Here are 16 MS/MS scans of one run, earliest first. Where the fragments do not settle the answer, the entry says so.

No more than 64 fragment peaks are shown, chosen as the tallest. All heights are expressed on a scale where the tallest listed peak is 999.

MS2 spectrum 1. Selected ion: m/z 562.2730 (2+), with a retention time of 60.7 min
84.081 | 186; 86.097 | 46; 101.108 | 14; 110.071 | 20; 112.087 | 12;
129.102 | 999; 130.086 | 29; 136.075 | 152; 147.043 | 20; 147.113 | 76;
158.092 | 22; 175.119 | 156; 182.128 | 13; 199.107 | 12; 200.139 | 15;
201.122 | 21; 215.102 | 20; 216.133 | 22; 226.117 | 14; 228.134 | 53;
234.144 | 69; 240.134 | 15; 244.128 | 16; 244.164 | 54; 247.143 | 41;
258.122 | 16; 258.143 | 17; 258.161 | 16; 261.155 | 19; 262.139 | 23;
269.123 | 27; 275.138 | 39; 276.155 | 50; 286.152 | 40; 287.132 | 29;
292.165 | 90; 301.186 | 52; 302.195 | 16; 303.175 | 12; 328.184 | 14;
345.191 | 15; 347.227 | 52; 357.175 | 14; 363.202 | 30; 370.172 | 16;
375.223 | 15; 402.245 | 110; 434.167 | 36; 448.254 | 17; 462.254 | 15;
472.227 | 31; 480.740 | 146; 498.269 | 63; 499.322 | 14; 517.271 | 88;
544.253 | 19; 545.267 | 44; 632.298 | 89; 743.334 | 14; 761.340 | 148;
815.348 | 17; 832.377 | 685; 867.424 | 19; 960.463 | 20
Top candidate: YKAEDDVQR - very strong
Cleavages seen: 8 of 8
Ions assigned: K-17 immonium 84.081; K immonium 101.108; R-17 immonium 112.087; Y immonium 136.075; y1-17 158.092; y1 175.119; internal-KA 200.139; internal-DV 215.102; internal-VQ 228.134; b2-17 275.138; y2-17 286.152; b2 292.165; y2 303.175; b3-18 345.191; b3 363.202; y3 402.245; y8-17^2 472.227; y8^2 480.740; y4 517.271; y5 632.298; y6-18 743.334; y6 761.340; y7-17 815.348; y7 832.377; y8 960.463

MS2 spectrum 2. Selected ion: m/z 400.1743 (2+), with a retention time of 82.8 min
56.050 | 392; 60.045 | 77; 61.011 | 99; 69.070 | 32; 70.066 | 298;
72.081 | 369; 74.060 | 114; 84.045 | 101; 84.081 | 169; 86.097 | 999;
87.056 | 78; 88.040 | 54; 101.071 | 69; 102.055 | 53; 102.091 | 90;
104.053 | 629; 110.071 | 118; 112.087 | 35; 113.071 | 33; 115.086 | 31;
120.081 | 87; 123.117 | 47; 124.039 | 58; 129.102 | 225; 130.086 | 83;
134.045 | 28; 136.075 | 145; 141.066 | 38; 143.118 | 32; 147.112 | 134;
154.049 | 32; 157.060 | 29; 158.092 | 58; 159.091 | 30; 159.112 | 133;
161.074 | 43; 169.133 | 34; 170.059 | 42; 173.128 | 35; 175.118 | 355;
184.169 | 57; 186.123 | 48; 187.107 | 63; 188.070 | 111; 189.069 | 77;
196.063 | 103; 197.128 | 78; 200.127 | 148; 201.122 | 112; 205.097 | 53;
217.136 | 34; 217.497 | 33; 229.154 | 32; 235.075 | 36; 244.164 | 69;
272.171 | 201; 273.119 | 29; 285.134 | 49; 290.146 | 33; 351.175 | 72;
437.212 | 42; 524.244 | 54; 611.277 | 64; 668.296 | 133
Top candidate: MGSSFDR - very strong
Cleavages seen: 6 of 6
Ions assigned: S immonium 60.045; D immonium 88.040; M immonium 104.053; R-17 immonium 112.087; F immonium 120.081; y1-17 158.092; a2 161.074; y1 175.118; b2 189.069; y2-17 273.119; y2 290.146; y3 437.212; y4 524.244; y5 611.277; y6 668.296

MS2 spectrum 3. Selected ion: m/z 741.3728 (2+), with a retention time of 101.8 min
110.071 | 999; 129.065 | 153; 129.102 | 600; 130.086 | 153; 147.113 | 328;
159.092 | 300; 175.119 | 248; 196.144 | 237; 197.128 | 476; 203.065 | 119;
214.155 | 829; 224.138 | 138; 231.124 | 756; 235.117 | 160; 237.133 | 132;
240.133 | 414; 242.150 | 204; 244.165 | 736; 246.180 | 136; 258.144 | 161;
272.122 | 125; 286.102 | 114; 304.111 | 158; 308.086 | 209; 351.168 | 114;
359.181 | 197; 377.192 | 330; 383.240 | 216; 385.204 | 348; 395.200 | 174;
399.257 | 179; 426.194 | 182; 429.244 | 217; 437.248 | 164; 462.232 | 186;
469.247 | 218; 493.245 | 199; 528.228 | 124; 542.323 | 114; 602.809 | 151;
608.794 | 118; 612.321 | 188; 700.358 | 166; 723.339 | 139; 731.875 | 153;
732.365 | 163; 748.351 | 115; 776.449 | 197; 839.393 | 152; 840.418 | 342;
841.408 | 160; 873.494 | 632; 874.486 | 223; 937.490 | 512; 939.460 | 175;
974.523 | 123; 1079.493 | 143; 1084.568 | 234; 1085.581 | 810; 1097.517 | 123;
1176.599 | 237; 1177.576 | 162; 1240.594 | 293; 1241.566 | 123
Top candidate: QISDTPPHIAAGM[Oxidation]K - strong
Cleavages seen: 5 of 13
Ions assigned: H immonium 110.071; y1-18 129.102; y1-17 130.086; y1 147.113; a2 214.155; b2-18 224.138; b2 242.150; internal-SDT-18 286.102; internal-SDT 304.111; y3 351.168; b4-18 426.194; y5-64 429.244; y9-64^2 437.248; y9^2 469.247; y5 493.245; b5-17 528.228; parent-18^2 732.365; y9-64 873.494; y9 937.490; y12-64 1176.599; y12 1240.594

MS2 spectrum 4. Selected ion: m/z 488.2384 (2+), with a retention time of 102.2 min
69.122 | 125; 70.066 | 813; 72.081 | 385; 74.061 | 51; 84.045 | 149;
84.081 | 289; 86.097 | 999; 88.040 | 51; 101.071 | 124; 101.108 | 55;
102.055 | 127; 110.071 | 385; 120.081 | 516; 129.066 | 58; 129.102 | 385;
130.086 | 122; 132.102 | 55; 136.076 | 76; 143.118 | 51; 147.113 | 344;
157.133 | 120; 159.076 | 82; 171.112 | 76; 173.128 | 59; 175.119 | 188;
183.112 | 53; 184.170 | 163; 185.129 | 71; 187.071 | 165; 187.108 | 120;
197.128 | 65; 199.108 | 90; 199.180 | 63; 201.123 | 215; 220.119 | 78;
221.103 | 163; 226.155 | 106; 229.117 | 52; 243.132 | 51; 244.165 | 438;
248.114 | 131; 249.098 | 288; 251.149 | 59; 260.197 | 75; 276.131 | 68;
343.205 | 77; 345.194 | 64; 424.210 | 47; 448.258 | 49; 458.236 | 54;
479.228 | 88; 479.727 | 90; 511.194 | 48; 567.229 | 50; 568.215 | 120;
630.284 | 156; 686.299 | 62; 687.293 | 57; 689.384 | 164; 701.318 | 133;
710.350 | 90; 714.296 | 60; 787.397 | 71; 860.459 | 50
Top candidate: QHFDGFPK - very strong
Cleavages seen: 5 of 7
Ions assigned: P immonium 70.066; Q-17 immonium 84.045; K-17 immonium 84.081; D immonium 88.040; a1 101.071; K immonium 101.108; H immonium 110.071; F immonium 120.081; y1-18 129.102; y1-17 130.086; y1 147.113; y2-18 226.155; y2 244.165; b2-18 248.114; b2-17 249.098; y7^2 424.210; y4 448.258; parent-18^2 479.228; parent-17^2 479.727; b4-17 511.194; b5-18 567.229; b5-17 568.215; y6 710.350; b6-18 714.296

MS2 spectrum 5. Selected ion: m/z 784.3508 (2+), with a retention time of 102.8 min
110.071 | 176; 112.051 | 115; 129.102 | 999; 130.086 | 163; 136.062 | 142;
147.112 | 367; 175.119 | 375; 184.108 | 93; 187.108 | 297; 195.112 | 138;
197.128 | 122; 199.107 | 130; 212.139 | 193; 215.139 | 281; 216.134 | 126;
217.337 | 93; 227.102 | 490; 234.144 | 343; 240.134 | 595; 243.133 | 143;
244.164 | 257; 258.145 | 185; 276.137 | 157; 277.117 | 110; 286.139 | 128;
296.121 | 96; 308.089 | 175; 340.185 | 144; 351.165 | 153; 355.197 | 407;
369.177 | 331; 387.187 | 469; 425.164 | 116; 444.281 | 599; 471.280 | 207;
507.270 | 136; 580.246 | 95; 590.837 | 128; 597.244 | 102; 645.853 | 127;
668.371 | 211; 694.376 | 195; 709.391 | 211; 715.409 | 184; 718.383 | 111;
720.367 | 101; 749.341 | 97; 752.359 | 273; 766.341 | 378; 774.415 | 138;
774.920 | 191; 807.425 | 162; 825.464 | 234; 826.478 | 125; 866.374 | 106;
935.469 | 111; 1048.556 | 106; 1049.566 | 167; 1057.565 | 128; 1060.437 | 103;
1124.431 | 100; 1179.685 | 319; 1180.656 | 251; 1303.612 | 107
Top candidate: M[Oxidation]KNDEDLM[Oxidation]DPISK - strong
Cleavages seen: 4 of 12
Ions assigned: y1-18 129.102; y1-17 130.086; y1 147.112; b2-64 212.139; y2-18 216.134; y2 234.144; b2 276.137; y4 444.281; b9 1124.431

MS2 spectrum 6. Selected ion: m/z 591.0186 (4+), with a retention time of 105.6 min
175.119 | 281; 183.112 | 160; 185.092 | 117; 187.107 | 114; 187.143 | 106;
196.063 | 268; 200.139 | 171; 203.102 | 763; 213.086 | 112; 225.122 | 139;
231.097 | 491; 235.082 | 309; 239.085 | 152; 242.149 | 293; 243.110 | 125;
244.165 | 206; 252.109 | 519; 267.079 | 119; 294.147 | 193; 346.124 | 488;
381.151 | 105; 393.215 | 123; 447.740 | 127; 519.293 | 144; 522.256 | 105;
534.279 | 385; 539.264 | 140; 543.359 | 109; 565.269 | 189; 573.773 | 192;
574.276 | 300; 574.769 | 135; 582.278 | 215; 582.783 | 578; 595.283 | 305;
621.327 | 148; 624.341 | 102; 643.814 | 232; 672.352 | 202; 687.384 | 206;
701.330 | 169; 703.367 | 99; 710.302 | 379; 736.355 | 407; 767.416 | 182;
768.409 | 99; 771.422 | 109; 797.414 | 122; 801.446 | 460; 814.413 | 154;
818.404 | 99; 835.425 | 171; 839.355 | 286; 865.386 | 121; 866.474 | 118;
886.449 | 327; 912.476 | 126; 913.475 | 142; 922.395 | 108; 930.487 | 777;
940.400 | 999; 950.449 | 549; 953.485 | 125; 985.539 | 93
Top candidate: GGQVNLDM[Oxidation]EDHRDEDFSKPR - strong
Cleavages seen: 4 of 19
Ions assigned: y1 175.119; b3 243.110; y10^2 643.814; y11^2 701.330
Further peaks fit a co-eluting peptide: TEDVDVEVM[Oxidation]K/2 at m/z 590.77, with b2 231.097; y2 294.147; b3 346.124; y3 393.215; y4 522.256; y5 621.327; y6 736.355; y7 835.425; y8 950.449

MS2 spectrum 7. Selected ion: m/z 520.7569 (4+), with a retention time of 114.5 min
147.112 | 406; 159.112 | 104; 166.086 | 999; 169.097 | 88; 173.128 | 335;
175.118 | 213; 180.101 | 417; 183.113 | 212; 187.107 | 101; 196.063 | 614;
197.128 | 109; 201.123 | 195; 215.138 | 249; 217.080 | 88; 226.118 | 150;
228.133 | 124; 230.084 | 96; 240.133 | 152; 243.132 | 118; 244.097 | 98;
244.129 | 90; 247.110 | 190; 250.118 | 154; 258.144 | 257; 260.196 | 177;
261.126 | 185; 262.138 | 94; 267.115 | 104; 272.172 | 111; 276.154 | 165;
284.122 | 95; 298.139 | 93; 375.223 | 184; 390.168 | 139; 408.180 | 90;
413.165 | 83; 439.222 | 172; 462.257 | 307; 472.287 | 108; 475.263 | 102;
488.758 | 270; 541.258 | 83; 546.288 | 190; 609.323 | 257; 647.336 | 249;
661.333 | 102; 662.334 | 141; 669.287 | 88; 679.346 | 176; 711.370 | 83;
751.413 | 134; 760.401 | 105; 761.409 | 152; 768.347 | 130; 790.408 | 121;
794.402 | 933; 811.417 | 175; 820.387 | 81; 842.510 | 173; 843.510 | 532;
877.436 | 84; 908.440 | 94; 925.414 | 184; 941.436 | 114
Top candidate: FDKPADEKPAEGGEFSVEK - strong
Cleavages seen: 5 of 18
Ions assigned: y1 147.112; y2-18 258.144; y2 276.154; y3 375.223; y4 462.257; y5 609.323

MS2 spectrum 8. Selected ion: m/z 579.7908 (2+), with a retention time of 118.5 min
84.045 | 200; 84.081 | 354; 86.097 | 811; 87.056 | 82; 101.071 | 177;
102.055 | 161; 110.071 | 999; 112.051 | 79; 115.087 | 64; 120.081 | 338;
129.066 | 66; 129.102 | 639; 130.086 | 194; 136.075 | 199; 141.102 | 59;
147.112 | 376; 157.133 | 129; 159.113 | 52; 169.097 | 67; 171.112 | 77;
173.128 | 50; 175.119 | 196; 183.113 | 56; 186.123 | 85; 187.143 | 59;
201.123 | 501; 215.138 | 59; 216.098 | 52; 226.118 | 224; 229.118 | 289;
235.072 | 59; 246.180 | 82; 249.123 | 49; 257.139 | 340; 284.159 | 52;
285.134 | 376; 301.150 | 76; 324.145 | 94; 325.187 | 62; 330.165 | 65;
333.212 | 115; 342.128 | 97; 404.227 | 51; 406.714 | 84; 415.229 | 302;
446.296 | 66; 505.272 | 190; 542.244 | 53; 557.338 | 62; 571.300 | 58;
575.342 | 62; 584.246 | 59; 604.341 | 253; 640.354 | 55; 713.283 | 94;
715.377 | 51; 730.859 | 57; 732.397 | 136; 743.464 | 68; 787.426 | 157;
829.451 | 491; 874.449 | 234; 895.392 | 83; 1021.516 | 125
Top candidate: HFSPDELSVK - very strong
Cleavages seen: 7 of 9
Ions assigned: E-18 immonium 84.045; K-17 immonium 84.081; L/I immonium 86.097; E immonium 102.055; H immonium 110.071; F immonium 120.081; y1-18 129.102; y1-17 130.086; y1 147.112; internal-LS-28 173.128; internal-LS-18 183.113; internal-LS 201.123; y2 246.180; a2 257.139; b2 285.134; internal-ELS 330.165; y3 333.212; internal-PDE 342.128; y4 446.296; internal-PDELS 542.244; y5 575.342; b5 584.246; b6 713.283; y8 874.449; b8-18 895.392; y9 1021.516

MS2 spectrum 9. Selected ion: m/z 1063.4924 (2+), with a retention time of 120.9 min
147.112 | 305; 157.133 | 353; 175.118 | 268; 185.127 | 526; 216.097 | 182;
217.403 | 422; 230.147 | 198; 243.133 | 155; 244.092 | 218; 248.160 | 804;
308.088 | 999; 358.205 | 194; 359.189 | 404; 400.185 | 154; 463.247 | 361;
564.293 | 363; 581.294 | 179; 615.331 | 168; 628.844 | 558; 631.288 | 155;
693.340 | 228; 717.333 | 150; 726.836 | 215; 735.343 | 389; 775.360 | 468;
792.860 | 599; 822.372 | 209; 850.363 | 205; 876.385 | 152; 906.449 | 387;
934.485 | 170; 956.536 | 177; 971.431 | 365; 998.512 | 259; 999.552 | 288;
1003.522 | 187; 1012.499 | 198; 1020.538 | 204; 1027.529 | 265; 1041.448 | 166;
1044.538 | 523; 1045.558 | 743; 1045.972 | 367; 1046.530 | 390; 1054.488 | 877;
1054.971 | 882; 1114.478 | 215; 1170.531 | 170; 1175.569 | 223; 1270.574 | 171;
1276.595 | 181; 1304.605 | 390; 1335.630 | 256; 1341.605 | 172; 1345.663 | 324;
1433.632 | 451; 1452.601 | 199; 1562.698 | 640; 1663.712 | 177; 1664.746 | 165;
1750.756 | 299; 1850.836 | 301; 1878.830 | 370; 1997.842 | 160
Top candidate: AIIEDDQARYEEETSQTK - strong
Cleavages seen: 15 of 17
Ions assigned: y1 147.112; a2 157.133; b2 185.127; internal-SQ 216.097; y2-18 230.147; internal-IE 243.133; internal-DQ 244.092; y2 248.160; y3-18 358.205; y3-17 359.189; y4 463.247; y5 564.293; y6 693.340; b12^2 717.333; y12-17^2 726.836; y12^2 735.343; y13^2 792.860; y7 822.372; y14^2 850.363; y16^2 971.431; b9 1012.499; parent-18^2 1054.488; parent-17^2 1054.971; y9 1114.478; b10 1175.569; y10 1270.574; b11 1304.605; y11 1341.605; b12 1433.632; b13 1562.698; b14 1663.712; b15 1750.756; a16 1850.836; b16 1878.830

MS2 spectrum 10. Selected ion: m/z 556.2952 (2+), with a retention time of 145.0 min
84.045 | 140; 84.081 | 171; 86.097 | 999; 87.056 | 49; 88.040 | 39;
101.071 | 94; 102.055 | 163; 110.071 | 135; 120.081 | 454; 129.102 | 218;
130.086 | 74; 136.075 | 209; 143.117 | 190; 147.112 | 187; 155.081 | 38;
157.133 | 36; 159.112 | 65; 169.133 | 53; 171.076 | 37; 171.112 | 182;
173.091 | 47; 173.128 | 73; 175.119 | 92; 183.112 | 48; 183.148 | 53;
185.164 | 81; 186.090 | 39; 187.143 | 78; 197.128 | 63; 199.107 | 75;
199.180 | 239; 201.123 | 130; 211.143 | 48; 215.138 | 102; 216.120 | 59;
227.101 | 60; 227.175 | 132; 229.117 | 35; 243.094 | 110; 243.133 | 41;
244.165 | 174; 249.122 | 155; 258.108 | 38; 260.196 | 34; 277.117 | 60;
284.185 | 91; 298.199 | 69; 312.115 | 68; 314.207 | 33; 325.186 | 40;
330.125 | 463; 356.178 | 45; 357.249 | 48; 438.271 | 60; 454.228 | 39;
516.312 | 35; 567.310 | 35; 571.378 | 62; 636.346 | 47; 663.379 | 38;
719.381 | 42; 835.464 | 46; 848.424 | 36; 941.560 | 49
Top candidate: FEATFGLQAK - moderate
Ions assigned: E-18 immonium 84.045; K-17 immonium 84.081; L/I immonium 86.097; Q immonium 101.071; E immonium 102.055; F immonium 120.081; y1-18 129.102; y1-17 130.086; y1 147.112; y2-17 201.123; a2 249.122; b2 277.117; y5 516.312; y6 663.379; y8 835.464

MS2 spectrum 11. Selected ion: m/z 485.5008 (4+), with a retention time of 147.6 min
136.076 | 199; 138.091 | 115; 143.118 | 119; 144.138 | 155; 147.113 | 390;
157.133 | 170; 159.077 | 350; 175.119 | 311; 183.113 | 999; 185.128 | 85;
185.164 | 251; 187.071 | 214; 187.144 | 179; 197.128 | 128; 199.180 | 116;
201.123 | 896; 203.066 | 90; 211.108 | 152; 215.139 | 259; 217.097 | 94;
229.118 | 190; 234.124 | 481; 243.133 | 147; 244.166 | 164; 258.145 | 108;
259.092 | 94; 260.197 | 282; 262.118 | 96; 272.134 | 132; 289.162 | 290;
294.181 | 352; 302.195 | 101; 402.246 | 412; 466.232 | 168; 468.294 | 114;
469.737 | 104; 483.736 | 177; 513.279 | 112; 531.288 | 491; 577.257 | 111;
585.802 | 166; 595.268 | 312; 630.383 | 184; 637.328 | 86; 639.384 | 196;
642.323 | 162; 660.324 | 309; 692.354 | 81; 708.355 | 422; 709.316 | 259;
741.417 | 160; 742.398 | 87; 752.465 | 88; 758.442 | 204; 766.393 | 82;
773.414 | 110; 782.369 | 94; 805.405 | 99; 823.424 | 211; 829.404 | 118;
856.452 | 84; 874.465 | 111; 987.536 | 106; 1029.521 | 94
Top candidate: EVDLDDHKLTLEELNR - very strong
Cleavages seen: 8 of 15
Ions assigned: y1 175.119; a2 201.123; b2-18 211.108; b2 229.118; y2-17 272.134; y2 289.162; y3 402.246; y4-18 513.279; y4 531.288; y5-18 642.323; y5 660.324; y6 773.414; y7-18 856.452; y7 874.465

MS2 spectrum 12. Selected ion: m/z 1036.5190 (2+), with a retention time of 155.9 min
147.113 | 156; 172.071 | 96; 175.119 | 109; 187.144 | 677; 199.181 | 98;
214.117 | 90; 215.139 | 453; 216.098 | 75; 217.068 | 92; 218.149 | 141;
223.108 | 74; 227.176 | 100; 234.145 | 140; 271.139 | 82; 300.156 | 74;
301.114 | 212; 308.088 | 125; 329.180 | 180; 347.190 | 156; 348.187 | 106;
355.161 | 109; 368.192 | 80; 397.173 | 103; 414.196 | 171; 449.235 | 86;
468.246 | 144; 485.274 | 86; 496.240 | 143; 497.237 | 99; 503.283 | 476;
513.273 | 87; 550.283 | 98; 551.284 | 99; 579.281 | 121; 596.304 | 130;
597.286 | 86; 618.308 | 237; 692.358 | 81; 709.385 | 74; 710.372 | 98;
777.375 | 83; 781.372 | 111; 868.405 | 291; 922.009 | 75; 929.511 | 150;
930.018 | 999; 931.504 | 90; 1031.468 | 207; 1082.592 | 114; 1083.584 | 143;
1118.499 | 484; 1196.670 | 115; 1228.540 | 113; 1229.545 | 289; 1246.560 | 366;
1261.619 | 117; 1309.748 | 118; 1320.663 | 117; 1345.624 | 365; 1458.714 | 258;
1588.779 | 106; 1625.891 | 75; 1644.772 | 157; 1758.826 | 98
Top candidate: TIVNGELVQSYSYDGVEAK - strong
Cleavages seen: 16 of 18
Ions assigned: y1 147.113; internal-NG 172.071; a2 187.144; internal-VN 214.117; b2 215.139; internal-QS 216.098; y2 218.149; internal-VNG 271.139; internal-GEL 300.156; internal-NGE 301.114; y3-18 329.180; y3 347.190; internal-NGEL 414.196; b5-17 468.246; b5 485.274; y5 503.283; b6-18 596.304; b6-17 597.286; y6 618.308; b7-18 709.385; b7-17 710.372; y7 781.372; y8 868.405; y9 1031.468; y10 1118.499; y11-18 1228.540; y11 1246.560; y12 1345.624; y13 1458.714; y15 1644.772; y16 1758.826

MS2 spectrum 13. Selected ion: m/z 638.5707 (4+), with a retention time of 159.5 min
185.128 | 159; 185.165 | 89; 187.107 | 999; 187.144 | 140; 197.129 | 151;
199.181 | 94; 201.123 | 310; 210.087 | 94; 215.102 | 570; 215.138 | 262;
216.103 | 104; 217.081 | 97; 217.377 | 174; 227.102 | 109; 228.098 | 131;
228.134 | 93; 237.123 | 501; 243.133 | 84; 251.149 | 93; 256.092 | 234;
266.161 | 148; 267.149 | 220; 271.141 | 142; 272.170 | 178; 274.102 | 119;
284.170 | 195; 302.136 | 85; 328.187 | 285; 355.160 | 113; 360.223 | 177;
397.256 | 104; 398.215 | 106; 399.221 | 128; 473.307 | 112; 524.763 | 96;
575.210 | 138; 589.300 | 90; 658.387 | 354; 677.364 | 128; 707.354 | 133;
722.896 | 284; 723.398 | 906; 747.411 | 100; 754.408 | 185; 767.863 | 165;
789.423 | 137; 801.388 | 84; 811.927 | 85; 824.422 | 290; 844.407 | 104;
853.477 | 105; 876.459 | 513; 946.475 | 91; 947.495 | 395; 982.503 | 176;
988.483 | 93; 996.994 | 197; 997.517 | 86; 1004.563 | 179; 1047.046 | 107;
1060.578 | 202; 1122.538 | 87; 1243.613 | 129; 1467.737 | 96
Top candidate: SVDGTVTNGVHQLSSSEVDELLHK - strong
Cleavages seen: 10 of 23
Ions assigned: b2 187.107; internal-DGT-18 256.092; y2-18 266.161; y2-17 267.149; internal-NGV 271.141; internal-DGT 274.102; y2 284.170; b3 302.136; y3 397.256; y6 754.408; y7 853.477; y17^2 946.475; y8 982.503; y18-17^2 988.483; y18^2 996.994; y11 1243.613; y13-17 1467.737
Further peaks fit a co-eluting peptide: DVLASMGQLNVK/2 at m/z 637.84, with b2 215.102; b3 328.187; y3 360.223; b4 399.221; y4 473.307; y6 658.387; y7 789.423; y8 876.459; y9 947.495; y10 1060.578

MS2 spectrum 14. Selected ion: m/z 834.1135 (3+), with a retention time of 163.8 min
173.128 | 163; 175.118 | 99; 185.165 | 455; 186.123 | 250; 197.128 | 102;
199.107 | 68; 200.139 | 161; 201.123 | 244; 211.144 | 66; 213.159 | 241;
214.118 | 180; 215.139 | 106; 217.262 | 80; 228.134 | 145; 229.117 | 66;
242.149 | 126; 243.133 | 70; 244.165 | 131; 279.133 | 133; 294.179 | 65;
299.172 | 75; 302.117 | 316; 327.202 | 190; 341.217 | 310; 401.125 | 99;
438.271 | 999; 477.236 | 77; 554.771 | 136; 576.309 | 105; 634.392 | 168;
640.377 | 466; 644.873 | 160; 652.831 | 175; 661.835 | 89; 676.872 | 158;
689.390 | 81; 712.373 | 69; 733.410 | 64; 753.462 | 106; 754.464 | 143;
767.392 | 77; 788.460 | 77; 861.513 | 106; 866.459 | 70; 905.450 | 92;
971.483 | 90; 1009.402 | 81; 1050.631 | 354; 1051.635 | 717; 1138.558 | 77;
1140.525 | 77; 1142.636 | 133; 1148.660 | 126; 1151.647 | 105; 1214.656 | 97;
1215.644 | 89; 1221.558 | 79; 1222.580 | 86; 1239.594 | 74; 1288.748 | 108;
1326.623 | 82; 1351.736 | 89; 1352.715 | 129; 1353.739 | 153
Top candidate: LVAC[Carbamidomethyl]AQSGHDISISSLNLPVPPPK - strong
Cleavages seen: 8 of 23
Ions assigned: a2 185.165; b2 213.159; y2 244.165; internal-PVP 294.179; y3 341.217; y4 438.271; y6 634.392; y8 861.513; y11 1148.660; b12-18 1221.558; b12 1239.594

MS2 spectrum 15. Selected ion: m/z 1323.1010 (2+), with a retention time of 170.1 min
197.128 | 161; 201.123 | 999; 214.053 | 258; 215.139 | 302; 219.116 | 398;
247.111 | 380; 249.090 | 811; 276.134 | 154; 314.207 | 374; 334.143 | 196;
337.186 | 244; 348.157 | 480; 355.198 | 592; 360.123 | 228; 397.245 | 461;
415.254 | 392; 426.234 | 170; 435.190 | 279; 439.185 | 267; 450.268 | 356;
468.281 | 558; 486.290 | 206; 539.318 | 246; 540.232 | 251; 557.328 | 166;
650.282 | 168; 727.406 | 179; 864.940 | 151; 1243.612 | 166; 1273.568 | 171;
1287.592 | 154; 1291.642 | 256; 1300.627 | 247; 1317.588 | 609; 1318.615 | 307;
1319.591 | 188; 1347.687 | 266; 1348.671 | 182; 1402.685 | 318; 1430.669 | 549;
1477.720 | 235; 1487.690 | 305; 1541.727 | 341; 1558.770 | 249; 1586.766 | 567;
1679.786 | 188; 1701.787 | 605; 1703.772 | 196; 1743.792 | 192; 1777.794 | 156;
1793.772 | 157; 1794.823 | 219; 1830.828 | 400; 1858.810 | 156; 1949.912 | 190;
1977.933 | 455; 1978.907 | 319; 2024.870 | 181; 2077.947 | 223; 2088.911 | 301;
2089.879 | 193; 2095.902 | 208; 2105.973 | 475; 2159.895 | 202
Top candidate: SLLTAADDDSDGRIGVDEFQTM[Oxidation]VSS - very strong
Cleavages seen: 16 of 24
Ions assigned: internal-LT-18 197.128; b2 201.123; internal-LT 215.139; internal-M[Oxidation]V-28 219.116; internal-M[Oxidation]V 247.111; internal-TM[Oxidation] 249.090; internal-FQ 276.134; b3 314.207; internal-M[Oxidation]VS 334.143; internal-TM[Oxidation]V 348.157; b4-18 397.245; b4 415.254; internal-TM[Oxidation]VS 435.190; y4 439.185; b5-18 468.281; b5 486.290; b6-18 539.318; y5 540.232; b6 557.328; y6-18 650.282; b13 1317.588; a14 1402.685; b14 1430.669; y14-64 1477.720; b15 1487.690; y14 1541.727; a16 1558.770; b16 1586.766; y16-64 1679.786; b17 1701.787; y16 1743.792; b18 1830.828; y17 1858.810; y19-64 2024.870; b20-17 2088.911; y20-64 2095.902; b20 2105.973; y20 2159.895

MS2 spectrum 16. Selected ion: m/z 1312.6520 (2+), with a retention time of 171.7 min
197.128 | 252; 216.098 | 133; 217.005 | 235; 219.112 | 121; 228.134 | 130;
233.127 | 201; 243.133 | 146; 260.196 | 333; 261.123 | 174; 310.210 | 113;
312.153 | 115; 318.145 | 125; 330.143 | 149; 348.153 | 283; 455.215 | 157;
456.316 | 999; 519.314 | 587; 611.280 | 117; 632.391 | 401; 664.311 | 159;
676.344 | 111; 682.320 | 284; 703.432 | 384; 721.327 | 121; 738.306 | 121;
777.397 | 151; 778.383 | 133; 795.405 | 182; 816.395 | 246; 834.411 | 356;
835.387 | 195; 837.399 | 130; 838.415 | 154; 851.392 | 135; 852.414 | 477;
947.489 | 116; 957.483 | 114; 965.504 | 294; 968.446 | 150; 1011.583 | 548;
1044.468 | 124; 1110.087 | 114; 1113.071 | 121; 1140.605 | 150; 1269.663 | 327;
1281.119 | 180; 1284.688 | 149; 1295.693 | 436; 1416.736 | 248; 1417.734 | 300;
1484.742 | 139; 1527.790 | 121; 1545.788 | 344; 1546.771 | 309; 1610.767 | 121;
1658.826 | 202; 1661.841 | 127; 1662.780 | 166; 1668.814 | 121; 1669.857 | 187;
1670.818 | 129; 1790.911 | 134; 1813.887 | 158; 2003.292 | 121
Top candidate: VEPYSSTAMIEFEEPASSGGVPVLK - strong
Cleavages seen: 7 of 24
Ions assigned: y2 260.196; internal-PVL 310.210; internal-PYS-18 330.143; internal-PYS 348.153; y4 456.316; b8 835.387; y11 1011.583; y13 1269.663; y14 1416.736; y14 iso1 1417.734; y15-18 1527.790; y15 1545.788

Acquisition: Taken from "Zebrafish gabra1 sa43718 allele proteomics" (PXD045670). The biological material was derived from Danio rerio. TCA precipitation, PreOmics iST tryptic digestion, C18 nanoLC (180 min gradient), Q Exactive Plus DDA top10 positive mode, label-free spectral counts. Sample details: material: whole brain homogenate. Digest: trypsin.